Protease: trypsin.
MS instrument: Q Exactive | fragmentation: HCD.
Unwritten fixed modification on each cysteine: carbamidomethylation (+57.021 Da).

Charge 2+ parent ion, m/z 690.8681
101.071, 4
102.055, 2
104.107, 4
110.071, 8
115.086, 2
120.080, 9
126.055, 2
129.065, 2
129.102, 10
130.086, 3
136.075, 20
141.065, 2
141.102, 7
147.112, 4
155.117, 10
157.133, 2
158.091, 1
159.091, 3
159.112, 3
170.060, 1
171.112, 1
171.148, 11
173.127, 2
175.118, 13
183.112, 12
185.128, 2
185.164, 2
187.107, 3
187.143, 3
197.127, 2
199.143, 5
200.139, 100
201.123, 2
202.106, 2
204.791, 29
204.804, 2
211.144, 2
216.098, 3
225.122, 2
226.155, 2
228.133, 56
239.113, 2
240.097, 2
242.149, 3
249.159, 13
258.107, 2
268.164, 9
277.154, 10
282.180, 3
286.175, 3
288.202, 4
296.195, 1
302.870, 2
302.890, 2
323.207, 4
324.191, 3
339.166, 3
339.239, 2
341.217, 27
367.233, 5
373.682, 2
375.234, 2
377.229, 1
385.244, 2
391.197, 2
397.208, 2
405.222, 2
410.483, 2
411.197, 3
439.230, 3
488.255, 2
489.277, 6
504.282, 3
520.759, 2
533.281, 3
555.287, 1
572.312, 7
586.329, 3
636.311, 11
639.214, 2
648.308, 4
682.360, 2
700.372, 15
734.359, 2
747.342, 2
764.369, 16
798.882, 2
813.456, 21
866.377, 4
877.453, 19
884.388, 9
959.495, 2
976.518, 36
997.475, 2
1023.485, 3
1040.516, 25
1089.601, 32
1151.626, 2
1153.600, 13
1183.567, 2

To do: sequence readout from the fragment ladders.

The uncharged mass of the precursor at m/z 690.8681 (2+) is 1379.722 Da.

The y series is read from the C-terminus and starts from water plus a proton (19.018):
y1 175.118: +156.100 = R
y2 288.202: +113.084 = L/I
y3 375.234: +87.032 = S
y4 489.277: +114.043 = N
y5 636.311: +147.034 = M(+15.99)
y6 764.369: +128.058 = Q
y7 877.453: +113.084 = L/I
y8 1040.516: +163.063 = Y
y9 1153.600: +113.084 = L/I
Spacing between the final y ion and MH+: 227.13 = possibly A + R, or L/I + N, or Q + V

b series read N-terminus first; origin at a proton (1.007):
b2 228.133: +227.126 = possibly A + R, or L/I + N, or Q + V
b3 341.217: +113.084 = L/I
b4 504.282: +163.065 = Y

That gives <227.126>LYLQM[Oxidation]NSLR; these steps do not settle the rest. Each L may be isoleucine.

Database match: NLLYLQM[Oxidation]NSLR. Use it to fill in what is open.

NL accounts for the 227.126 gap (calc. 227.127).
Peptide mass: 1379.723 Da (calculated).

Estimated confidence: secure
Identified fragments: y1 175.118 | y2 288.202 | y3 375.234 | y4 489.277 | y5 636.311 | y6 764.369 | y7 877.453 | y7(2+) 439.230 | y8 1040.516 | y8(2+) 520.759 | y9 1153.600 | b2 228.133 | b3 341.217 | b4 504.282 | y1-NH3 158.091 | y5-CH4SO 572.312 | y6-CH4SO 700.372 | y6-NH3 747.342 | y6-H2O(2+) 373.682 | y7-CH4SO 813.456 | y8-CH4SO 976.518 | y8-NH3 1023.485 | y9-CH4SO 1089.601 | b3-H2O 323.207 | b3-NH3 324.191 | a2 200.139 | p-NH3(2+) 682.360 | internal SL-CO 173.127 | internal SL-H2O 183.112 | internal SL 201.123 | internal LQ 242.149 | internal LY-CO 249.159 | internal LY 277.154 | immonium Q 101.071 | immonium Y 136.075